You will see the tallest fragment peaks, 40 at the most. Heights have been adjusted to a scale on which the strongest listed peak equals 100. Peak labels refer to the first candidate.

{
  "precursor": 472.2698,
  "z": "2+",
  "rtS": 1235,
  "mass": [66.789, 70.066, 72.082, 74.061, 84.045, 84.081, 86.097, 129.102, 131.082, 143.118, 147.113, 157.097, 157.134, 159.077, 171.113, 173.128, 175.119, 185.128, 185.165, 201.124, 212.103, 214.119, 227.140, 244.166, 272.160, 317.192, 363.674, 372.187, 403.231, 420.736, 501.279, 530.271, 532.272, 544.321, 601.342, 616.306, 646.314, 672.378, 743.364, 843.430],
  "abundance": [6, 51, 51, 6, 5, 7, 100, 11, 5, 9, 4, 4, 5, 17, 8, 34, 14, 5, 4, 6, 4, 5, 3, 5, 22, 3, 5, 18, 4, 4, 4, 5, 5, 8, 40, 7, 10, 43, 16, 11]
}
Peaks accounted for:
ion	m/z
y1	175.119
y3	317.192
y6	544.321
y7	601.342
y8	672.378
b2	159.077
b3	272.160
a1	74.061
a2	131.082
a3	244.166
int. GL-28	143.118
int. LA-28	157.134
int. GL	171.113
int. LA	185.128
Imm-V	72.082
Imm-L/I	86.097
Putative peptide: TGLAGGAVAAR
Reliability: very high
Molecular formula: C39H70N14O13
Calculated mass: 942.5247 Da
Share of listed intensity explained: 60%
Cleavages seen: 6 of 10
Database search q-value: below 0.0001
Source protein: Oxidoreductase, FAD-binding (MXAN_6357, Q1CYP2)
Species: Myxococcus xanthus
Measured neutral mass: 942.525 Da
Residues whose order the peaks leave open: T1-G2, G6-V8

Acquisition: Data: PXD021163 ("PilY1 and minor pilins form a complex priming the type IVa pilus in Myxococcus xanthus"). Organism(s): Myxococcus xanthus DK 1622. Sample conditions: strain: DK1622 derivative. Digestion protease: trypsin. Instrument of acquisition: Q Exactive.